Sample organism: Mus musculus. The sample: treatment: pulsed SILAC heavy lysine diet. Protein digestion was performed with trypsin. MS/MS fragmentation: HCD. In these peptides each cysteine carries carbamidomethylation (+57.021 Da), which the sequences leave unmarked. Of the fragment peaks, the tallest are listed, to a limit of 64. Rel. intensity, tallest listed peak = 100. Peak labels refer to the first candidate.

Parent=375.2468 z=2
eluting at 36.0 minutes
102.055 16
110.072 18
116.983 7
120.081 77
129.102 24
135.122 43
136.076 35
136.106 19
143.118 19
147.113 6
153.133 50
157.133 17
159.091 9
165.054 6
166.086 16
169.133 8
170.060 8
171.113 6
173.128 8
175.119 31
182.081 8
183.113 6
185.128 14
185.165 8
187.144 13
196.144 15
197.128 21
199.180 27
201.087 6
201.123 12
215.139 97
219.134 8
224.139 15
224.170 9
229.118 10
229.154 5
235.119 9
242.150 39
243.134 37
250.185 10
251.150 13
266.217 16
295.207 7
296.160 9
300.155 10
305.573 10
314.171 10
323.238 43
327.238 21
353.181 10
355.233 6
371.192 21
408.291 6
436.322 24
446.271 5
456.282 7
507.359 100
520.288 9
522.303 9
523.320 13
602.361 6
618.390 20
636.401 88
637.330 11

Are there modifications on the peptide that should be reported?
Yes, modified as follows: a heavy SILAC label on K7.

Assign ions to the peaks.
y1	153.133
y2	266.217
y3	323.238
y4	436.322
y5	507.359
y6	636.401
b2	243.134
b3	314.171
y1-H2O	135.122
y1-NH3	136.106
y6-H2O	618.390
b3-H2O	296.160
a2	215.139
internal LG-CO	143.118
internal AL-CO	157.133
internal LG	171.113
internal AL	185.128
internal EA	201.087
internal ALG	242.150
internal ALGI	355.233
internal EALG	371.192
imm E	102.055

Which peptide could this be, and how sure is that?
LEALGIK[+6.0201] (firm, 99%)